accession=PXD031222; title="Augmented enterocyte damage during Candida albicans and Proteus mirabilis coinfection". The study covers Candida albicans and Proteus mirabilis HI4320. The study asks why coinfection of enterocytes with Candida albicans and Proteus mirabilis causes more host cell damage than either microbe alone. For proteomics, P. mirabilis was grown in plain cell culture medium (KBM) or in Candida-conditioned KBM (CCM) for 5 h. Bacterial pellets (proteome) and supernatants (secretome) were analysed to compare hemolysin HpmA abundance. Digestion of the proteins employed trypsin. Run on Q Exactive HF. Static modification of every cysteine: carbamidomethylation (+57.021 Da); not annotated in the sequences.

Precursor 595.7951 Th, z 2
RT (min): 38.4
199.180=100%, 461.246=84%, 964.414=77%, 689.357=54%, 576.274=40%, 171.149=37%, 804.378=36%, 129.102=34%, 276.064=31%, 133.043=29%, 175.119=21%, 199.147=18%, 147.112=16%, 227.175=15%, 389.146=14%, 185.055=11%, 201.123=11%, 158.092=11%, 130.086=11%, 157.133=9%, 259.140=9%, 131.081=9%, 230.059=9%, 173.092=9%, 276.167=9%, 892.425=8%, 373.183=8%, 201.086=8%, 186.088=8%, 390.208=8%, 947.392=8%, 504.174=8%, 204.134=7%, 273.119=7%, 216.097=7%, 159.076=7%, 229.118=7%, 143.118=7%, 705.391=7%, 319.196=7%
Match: LICDLDANTR (0.99)
Calculated monoisotopic mass: 1189.5761 Da
Error: -0.4 ppm
Intensity explained: 73%
Bond coverage: 8 of 9
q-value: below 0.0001
Taxon: Proteus mirabilis
Measured neutral mass: 1189.576 Da
Order taken from the database: none
Peaks accounted for: 133.043 (imm(C(cam))) | 158.092 (y1-NH3) | 175.119 (y1) | 186.088 (int AN) | 199.180 (a2) | 201.123 (int DL-CO) | 216.097 (int NT) | 227.175 (b2) | 229.118 (int DL) | 259.140 (y2-NH3) | 276.064 (int CD) | 276.167 (y2) | 373.183 (y3-NH3) | 389.146 (int ICD) | 390.208 (y3) | 461.246 (y4) | 504.174 (int CDLD) | 576.274 (y5) | 689.357 (y6) | 804.378 (y7) | 947.392 (y8-NH3) | 964.414 (y8)